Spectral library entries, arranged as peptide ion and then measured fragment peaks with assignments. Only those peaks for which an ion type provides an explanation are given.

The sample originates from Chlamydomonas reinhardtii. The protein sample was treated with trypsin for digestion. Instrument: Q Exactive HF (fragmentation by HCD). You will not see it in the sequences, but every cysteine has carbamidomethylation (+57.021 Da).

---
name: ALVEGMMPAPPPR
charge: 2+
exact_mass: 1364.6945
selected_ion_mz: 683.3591
moz: [157.13, 175.12, 185.13, 284.20, 286.14, 449.25, 466.28, 537.31, 634.37, 765.40, 896.44, 953.47, 1082.50]
I: [46, 13, 72, 14, 12, 15, 38, 8, 100, 14, 8, 18, 15]
label: ["a2", "y1", "b2", "b3", "int VEG", "y4-NH3", "y4", "y5", "y6", "y7", "y8", "y9", "y10"]
ID confidence: 99%

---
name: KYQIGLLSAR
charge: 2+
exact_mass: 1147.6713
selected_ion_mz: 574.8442
moz: [101.07, 136.08, 175.12, 274.16, 402.21, 420.22, 616.38, 729.46, 857.52, 1020.58]
I: [17, 100, 67, 22, 24, 12, 85, 61, 88, 68]
label: ["immonium Q", "immonium Y", "y1", "b2-H2O", "b3-H2O", "b3", "y6", "y7", "y8", "y9"]
ID confidence: 99%

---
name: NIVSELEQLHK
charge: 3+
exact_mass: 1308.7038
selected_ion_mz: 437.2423
moz: [102.06, 110.07, 129.10, 130.09, 147.11, 200.14, 228.13, 266.16, 284.17, 371.19, 384.22, 397.26, 439.74, 492.26, 525.31, 636.34, 654.36, 767.44, 896.48, 983.52]
I: [14, 18, 12, 13, 19, 100, 20, 10, 28, 5, 11, 8, 9, 20, 11, 9, 22, 21, 9, 13]
label: ["immonium E", "immonium H", "y1-H2O", "y1-NH3", "y1", "a2", "b2", "y2-H2O", "y2", "int LEQ", "y6++", "y3", "y7-H2O++", "y8++", "y4", "y5-H2O", "y5", "y6", "y7", "y8"]
ID confidence: 99%

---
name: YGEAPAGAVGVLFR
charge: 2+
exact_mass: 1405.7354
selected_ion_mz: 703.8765
moz: [102.06, 120.08, 136.08, 141.10, 169.10, 175.12, 187.07, 193.10, 201.09, 221.09, 226.12, 258.11, 297.16, 322.14, 322.18, 350.13, 396.22, 435.27, 453.25, 493.79, 529.31, 591.36, 690.43, 761.46, 818.49, 889.53, 969.55, 986.58, 1057.62, 1243.69]
I: [10, 9, 50, 16, 16, 17, 8, 9, 17, 44, 8, 31, 13, 4, 4, 41, 6, 5, 3, 19, 3, 18, 14, 5, 29, 21, 3, 100, 11, 4]
label: ["immonium E", "immonium F", "immonium Y", "int AP-CO", "int AP", "y1", "int GE", "a2", "int EA", "b2", "int PAG", "int GEA", "int APAG", "a3", "y2", "b3", "int PAGAV", "y3", "int PAGAVG", "y10++", "y11++", "y5", "y6", "y7", "y8", "y9", "y10-NH3", "y10", "y11", "y13"]
ID confidence: 99%

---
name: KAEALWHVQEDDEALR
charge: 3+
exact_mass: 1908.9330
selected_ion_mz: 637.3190
moz: [101.07, 110.07, 158.09, 159.09, 175.12, 200.14, 272.12, 359.24, 410.21, 418.72, 488.28, 603.31, 606.29, 631.32, 718.34, 847.38, 958.41, 975.44, 1074.51, 1211.56]
I: [41, 100, 14, 30, 55, 19, 35, 18, 13, 33, 36, 30, 39, 16, 25, 43, 27, 57, 55, 27]
label: ["immonium Q", "immonium H", "y1-NH3", "immonium W", "y1", "b2", "int AEA", "y3", "b7-NH3++", "b7++", "y4", "y5", "y10++", "prec-H2O+++", "y6", "y7", "y8-NH3", "y8", "y9", "y10"]
ID confidence: 99%

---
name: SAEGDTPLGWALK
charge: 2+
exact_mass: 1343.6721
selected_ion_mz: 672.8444
moz: [102.06, 129.10, 130.09, 131.08, 141.07, 147.11, 159.08, 159.09, 169.06, 173.09, 183.15, 187.07, 189.09, 201.09, 211.14, 217.08, 244.11, 256.09, 260.20, 268.17, 270.11, 274.10, 284.09, 288.12, 302.10, 315.14, 327.13, 331.23, 392.74, 403.15, 454.24, 460.17, 517.31, 525.28, 543.20, 574.33, 638.36, 687.42, 784.47, 885.52, 1000.54, 1039.55, 1057.57, 1168.60, 1186.61]
I: [27, 9, 10, 100, 4, 23, 87, 2, 7, 6, 6, 4, 5, 10, 4, 8, 3, 5, 12, 6, 4, 7, 13, 10, 9, 8, 3, 23, 8, 4, 6, 3, 9, 12, 3, 29, 7, 7, 60, 19, 7, 4, 26, 4, 8]
label: ["immonium E", "y1-H2O", "y1-NH3", "a2", "b2-H2O", "y1", "b2", "immonium W", "int EG-H2O", "int AE-CO", "int PL-CO", "int EG", "int DT-CO", "int AE", "int PL", "int DT", "int GW", "int GDT-H2O", "y2", "int PLG", "b3-H2O", "int GDT", "int EGD-H2O", "b3", "int EGD", "int GWA", "b4-H2O", "y3", "y7++", "int EGDT", "int PLGW", "b5", "y4", "int PLGWA", "b6-H2O", "y5", "int PLGWAL", "y6", "y7", "y8", "y9", "y10-H2O", "y10", "y11-H2O", "y11"]
ID confidence: 99%